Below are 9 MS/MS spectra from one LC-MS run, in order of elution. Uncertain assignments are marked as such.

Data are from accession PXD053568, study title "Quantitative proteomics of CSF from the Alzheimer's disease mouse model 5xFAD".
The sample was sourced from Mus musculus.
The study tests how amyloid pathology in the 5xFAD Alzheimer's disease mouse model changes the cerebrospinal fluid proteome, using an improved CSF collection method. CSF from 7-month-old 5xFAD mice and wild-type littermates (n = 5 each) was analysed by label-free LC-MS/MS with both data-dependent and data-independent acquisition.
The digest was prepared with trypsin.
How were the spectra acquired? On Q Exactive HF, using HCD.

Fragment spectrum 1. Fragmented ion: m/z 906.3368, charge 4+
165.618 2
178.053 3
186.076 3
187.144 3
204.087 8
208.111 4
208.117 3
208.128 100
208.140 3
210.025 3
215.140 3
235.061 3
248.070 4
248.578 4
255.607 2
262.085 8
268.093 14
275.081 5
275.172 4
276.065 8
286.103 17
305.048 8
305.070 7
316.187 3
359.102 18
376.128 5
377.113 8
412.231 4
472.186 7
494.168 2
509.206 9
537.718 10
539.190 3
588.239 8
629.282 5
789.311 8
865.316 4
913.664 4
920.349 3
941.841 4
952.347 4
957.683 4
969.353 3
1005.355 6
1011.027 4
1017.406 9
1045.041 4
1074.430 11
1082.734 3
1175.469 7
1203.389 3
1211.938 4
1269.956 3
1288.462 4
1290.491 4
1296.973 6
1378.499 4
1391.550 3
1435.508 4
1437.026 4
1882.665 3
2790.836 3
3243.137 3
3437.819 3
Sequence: DC[+57.0215]TLTC[+57.0215]NYGNGGC[+57.0215]QHSC[+57.0215]EDTDTGPMC[+57.0215]GC[+57.0215]HQK with an M+2 precursor
Match probability: 0.99
Mods: carbamidomethylation on C2, carbamidomethylation on C6, carbamidomethylation on C13, carbamidomethylation on C17, carbamidomethylation on C26 and carbamidomethylation on C28
Explained intensity: 41%
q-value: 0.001
Protein match: Signal peptide, CUB and EGF-like domain-containing protein 1 (Scube1, Q6NZL8)
Protein's organism: Mus musculus
Precursor neutral mass: 3621.318 Da (M+2 peak)
Annotation:
275.172: y2+
412.231: y3+
629.282: y5+
789.311: y6+
920.349: y7+
1017.406: y8+
509.206: y8++
1074.430: y9+
537.718: y9++
1175.469: y10+
588.239: y10++
1290.491: y11+
1391.550: y12+
1882.665: y16+
941.841: y16++
1296.973: y23++
1378.499: y24++
1435.508: y25++
276.065: b2+
377.113: b3+
865.316: b7+
1288.462: y23-NH3++
359.102: b3-H2O+
472.186: b4-H2O+
248.070: a2+
275.081: int GGC[+57.0215]
316.187: int TLT
376.128: int TC[+57.0215]N
539.190: int TC[+57.0215]NY

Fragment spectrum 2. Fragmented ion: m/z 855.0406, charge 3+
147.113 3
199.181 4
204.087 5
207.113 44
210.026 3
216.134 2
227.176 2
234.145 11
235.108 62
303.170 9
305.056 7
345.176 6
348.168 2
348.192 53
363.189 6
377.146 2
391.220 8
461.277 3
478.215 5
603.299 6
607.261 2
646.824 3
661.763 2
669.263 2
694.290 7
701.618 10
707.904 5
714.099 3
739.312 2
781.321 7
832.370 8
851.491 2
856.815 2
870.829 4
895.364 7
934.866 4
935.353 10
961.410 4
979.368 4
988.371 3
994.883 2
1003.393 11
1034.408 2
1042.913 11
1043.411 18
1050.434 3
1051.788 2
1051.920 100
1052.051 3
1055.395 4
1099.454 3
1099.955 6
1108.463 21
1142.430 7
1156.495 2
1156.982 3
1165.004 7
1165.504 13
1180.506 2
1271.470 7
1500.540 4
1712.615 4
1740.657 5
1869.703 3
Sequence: SFILPHRPDNDESC[+57.0215]NSSEDESK
Match probability: 0.99
Mods: carbamidomethylation on C14
Explained intensity: 82%
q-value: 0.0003
Protein match: Autotaxin (Enpp2, Q9R1E6)
Protein's organism: Mus musculus
Precursor neutral mass: 2562.100 Da
Annotation:
147.113: y1+
234.145: y2+
363.189: y3+
478.215: y4+
607.261: y5+
694.290: y6+
781.321: y7+
895.364: y8+
1055.395: y9+
1142.430: y10+
1271.470: y11+
1500.540: y13+
1712.615: y15+
856.815: y15++
934.866: y16++
1003.393: y17++
1051.920: y18++
1108.463: y19++
739.312: y19+++
1165.004: y20++
235.108: b2+
348.192: b3+
461.277: b4+
851.491: b7+
646.824: b11++
216.134: y2-H2O+
345.176: y3-H2O+
994.883: y17-NH3++
1042.913: y18-H2O++
1043.411: y18-NH3++
1099.454: y19-H2O++
1099.955: y19-NH3++
1156.982: b20-NH3++
207.113: a2+
199.181: int IL-CO
227.176: int IL
391.220: int PHR
603.299: int PHRPD
1165.504: y20++ iso1

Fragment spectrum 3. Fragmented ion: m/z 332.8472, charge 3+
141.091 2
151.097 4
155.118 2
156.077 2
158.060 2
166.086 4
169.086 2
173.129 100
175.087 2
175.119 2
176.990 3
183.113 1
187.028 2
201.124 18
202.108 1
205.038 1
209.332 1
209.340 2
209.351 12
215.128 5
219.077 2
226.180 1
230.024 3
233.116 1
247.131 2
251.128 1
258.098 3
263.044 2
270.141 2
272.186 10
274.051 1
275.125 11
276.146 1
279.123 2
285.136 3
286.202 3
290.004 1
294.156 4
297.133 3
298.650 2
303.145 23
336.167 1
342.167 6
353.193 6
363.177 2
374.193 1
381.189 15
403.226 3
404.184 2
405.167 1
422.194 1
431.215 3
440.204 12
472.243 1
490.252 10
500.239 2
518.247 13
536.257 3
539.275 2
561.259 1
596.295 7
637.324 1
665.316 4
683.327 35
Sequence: ISLSGVHHF
Match probability: 0.99
Mods: none
Explained intensity: 67%
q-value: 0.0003
Protein match: Calsyntenin-1 (Clstn1, Q9EPL2)
Protein's organism: Mus musculus
Precursor neutral mass: 995.520 Da
Annotation:
166.086: y1+
303.145: y2+
440.204: y3+
539.275: y4+
270.141: y4++
596.295: y5+
298.650: y5++
683.327: y6+
342.167: y6++
201.124: b2+
285.136: y2-H2O+
422.194: y3-H2O+
665.316: y6-H2O+
183.113: b2-H2O+
173.129: a2+
247.131: int HH-CO
275.125: int HH
294.156: int GVH
374.193: int VHH
381.189: int SGVH
431.215: int GVHH

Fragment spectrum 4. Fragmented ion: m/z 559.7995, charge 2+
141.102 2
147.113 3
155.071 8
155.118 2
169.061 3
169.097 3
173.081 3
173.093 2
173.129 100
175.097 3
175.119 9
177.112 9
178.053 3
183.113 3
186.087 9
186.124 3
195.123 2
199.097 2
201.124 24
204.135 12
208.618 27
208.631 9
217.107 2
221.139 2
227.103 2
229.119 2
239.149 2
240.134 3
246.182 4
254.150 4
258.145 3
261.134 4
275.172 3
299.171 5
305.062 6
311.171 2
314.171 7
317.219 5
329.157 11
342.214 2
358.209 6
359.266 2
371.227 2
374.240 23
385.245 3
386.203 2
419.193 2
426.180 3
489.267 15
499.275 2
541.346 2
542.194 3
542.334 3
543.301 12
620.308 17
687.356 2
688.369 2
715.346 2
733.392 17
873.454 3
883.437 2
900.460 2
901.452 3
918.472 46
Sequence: TVGQLMDGLK[+57.0215]
Match probability: 0.75
Precursor neutral mass: 1117.584 Da
Annotation:
204.135: y1+
317.219: y2+
374.240: y3+
489.267: y4+
620.308: y5+
733.392: y6+
918.472: y8+
201.124: b2+
258.145: b3+
386.203: b4+
186.124: y1-H2O+
900.460: y8-H2O+
901.452: y8-NH3+
183.113: b2-H2O+
240.134: b3-H2O+
173.129: a2+
358.209: a4+
186.087: int GQ
299.171: int GQL

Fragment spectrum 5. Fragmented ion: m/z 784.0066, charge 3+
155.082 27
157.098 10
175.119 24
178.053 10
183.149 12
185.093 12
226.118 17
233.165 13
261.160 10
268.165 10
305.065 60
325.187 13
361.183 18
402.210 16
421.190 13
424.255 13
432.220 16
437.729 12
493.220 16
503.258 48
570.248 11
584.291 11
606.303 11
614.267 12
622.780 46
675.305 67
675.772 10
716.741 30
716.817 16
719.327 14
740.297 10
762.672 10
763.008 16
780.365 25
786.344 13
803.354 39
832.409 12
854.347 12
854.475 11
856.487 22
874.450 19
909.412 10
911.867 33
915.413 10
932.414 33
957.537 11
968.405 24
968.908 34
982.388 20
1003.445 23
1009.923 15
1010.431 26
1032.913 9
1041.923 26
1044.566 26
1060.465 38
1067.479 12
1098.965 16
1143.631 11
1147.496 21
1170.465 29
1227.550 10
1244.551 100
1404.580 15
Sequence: GPIM[+15.9949]LDEVEC[+57.0215]TGTESSLASC[+57.0215]R + a sodium ion in place of a proton (+21.982 Da) (site open)
Match probability: 0.90
Protein match: Galectin-3-binding protein (Lgals3bp, Q07797)
Protein's organism: Mus musculus
Precursor neutral mass: 2348.998 Da
Annotation:
175.119: y1+
493.220: y4+
606.303: y5+
780.365: y7+
909.412: y8+
1067.479: y10+
740.297: y13++
854.347: y15++
911.867: y16++
968.405: y17++
1041.923: y18++
155.082: b2+
268.165: b3+
1009.923: y18-CH4SO++
1032.913: y18-H2O++
762.672: precursor-CH4SO+++
763.008: precursor-CH4SO+++ iso1
968.908: y17++ iso1
1010.431: y18-CH4SO++ iso1

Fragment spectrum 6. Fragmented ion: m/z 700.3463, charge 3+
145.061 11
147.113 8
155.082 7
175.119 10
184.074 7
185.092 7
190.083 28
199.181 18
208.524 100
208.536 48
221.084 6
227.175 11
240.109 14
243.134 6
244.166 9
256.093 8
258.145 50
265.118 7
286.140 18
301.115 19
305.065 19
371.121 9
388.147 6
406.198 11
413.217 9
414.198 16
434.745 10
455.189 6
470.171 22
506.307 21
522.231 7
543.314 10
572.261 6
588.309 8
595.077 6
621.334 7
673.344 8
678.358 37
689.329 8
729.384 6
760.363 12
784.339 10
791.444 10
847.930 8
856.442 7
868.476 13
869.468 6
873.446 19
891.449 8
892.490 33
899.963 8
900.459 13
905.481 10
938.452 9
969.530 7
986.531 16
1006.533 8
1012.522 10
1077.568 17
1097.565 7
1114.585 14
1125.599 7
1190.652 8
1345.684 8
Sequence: [+57.0215]-DQSPASHEIATNLGDFALR
Match probability: 0.35
Not ruled out: [+57.0215]-DQSPASHEIATNLGDFAIR, probability 0.35
Leucine and isoleucine cannot be told apart here.
Precursor neutral mass: 2098.017 Da
Annotation, taking the likeliest candidate:
175.119: y1+
506.307: y4+
621.334: y5+
678.358: y6+
791.444: y7+
905.481: y8+
1006.533: y9+
1077.568: y10+
1190.652: y11+
856.442: y16++
899.963: y17++
301.115: b2+
388.147: b3+
455.189: b8++
847.930: y16-NH3++
891.449: y17-NH3++
371.121: b3-NH3+
145.061: a1+
286.140: int LGD
522.231: int PASHE
900.459: y17++ iso1

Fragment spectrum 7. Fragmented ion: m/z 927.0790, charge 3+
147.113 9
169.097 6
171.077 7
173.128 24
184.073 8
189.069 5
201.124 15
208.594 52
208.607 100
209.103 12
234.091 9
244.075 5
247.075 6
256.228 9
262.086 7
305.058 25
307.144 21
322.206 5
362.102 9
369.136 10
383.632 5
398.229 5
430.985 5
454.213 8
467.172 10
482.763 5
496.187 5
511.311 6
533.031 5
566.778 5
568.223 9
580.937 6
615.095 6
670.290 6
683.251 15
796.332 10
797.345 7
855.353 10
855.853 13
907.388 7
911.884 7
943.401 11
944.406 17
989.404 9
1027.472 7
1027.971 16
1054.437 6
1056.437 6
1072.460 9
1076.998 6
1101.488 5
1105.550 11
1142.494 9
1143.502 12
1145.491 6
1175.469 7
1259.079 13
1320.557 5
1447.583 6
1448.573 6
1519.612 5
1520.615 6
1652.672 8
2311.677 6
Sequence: C[+57.0215]TTDFVALTAHLNSAADGFDSEFC[+57.0215]K with an M+2 precursor
Match probability: 0.80
Not ruled out: C[+57.0215]TTDFVALTAHLN[+0.9840]SAADGFDSEFC[+57.0215]K with an M+1 precursor, probability 0.10
The extra dalton could be deamidation or an isotope peak.
Protein match: Repulsive guidance molecule B (Rgmb, Q7TQ33)
Protein's organism: Mus musculus
Precursor neutral mass: 2778.215 Da (M+2 peak)
Annotation, taking the likeliest candidate:
147.113: y1+
307.144: y2+
454.213: y3+
670.290: y5+
989.404: y8+
1175.469: y10+
1447.583: y13+
1027.472: y19++
1076.998: y20++
262.086: b2+
244.075: b2-H2O+
234.091: a2+
1027.971: y19++ iso1

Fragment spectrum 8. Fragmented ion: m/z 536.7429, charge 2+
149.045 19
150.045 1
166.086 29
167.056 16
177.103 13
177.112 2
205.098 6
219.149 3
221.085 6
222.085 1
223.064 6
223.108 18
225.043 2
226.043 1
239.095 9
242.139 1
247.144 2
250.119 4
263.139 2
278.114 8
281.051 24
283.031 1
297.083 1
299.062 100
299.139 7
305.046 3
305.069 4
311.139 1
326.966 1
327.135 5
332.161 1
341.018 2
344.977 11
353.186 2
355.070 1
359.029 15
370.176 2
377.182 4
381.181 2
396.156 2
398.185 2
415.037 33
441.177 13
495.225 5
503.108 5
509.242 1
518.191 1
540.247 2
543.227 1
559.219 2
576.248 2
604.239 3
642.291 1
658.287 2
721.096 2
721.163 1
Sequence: YYNYVFGF
Match probability: 0.99
Mods: none
Explained intensity: 20%
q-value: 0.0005
Protein match: Beta-hexosaminidase subunit beta (Hexb, P20060)
Protein's organism: Mus musculus
Precursor neutral mass: 1071.471 Da
Annotation:
166.086: y1+
223.108: y2+
370.176: y3+
327.135: b2+
441.177: b3+
604.239: b4+
205.098: y2-H2O+
299.139: a2+
576.248: a4+

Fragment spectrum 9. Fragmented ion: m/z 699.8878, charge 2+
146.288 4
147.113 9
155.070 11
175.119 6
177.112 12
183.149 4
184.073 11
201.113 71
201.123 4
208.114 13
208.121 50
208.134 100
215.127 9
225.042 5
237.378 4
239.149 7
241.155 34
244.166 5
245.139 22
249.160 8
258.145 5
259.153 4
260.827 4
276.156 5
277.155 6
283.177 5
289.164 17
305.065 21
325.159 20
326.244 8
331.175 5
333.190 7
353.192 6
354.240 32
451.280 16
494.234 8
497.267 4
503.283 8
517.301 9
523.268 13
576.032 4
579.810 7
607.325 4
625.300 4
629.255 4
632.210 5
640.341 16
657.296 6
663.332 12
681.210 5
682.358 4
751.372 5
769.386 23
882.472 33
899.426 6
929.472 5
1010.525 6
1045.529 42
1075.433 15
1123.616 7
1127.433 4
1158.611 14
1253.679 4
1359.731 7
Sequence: [+27.9949]-LVLYLEHNLEK
Match probability: 0.85
Mods: formylation on the N-terminus
Explained intensity: 34%
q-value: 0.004
Protein match: Prosaposin (Psap, Q61207)
Protein's organism: Mus musculus
Precursor neutral mass: 1397.761 Da
Annotation:
147.113: y1+
276.156: y2+
503.283: y4+
640.341: y5+
769.386: y6+
882.472: y7+
1045.529: y8+
523.268: y8++
1158.611: y9+
579.810: y9++
241.155: b2+
354.240: b3+
517.301: b4+
1010.525: b8+
1123.616: b9+
258.145: y2-H2O+
751.372: y6-H2O+
326.244: a3+
494.234: int LEHN